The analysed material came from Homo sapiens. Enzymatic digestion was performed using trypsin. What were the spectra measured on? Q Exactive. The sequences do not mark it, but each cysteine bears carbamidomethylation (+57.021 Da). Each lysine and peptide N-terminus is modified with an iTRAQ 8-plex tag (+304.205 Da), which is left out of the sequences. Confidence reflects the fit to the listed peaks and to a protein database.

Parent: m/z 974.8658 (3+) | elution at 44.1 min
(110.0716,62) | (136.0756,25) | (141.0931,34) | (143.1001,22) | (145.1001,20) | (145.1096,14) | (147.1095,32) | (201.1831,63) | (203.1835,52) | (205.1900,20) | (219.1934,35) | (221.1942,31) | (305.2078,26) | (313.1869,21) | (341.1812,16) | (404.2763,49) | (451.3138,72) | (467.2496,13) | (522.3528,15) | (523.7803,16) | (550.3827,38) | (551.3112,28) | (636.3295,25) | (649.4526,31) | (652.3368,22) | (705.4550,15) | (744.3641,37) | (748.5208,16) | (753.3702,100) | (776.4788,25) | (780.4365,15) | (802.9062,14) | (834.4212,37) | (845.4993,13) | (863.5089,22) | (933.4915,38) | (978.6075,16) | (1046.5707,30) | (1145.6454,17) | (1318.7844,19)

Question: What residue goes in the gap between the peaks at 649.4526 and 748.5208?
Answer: A residue mass of 99.0684, that of valine (V), matches the observed gap of 99.0682.

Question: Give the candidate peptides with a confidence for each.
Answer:
* VTTVASHTSDSDVPSGVTEVVVK	99%

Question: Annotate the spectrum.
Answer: [(110.0716, "immonium H"), (341.1812, "internal VPSG"), (404.2763, "b(1)"), (451.3138, "y(1)"), (550.3827, "y(2)"), (551.3112, "b(8)²⁺"), (649.4526, "y(3)"), (652.3368, "b(10)²⁺"), (744.3641, "b(12)-H2O²⁺"), (748.5208, "y(4)"), (753.3702, "b(12)²⁺"), (776.4788, "b(5)"), (802.9062, "b(13)²⁺"), (845.4993, "b(6)-H2O"), (863.5089, "b(6)"), (978.6075, "y(6)"), (1318.7844, "y(10)")]

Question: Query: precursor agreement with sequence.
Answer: The m/z calculates to 974.8675, so the error is -1.8 ppm.

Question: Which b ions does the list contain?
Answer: b1, b5, b6, b8, b10, b12 and b13.

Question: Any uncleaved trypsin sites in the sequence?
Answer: Zero.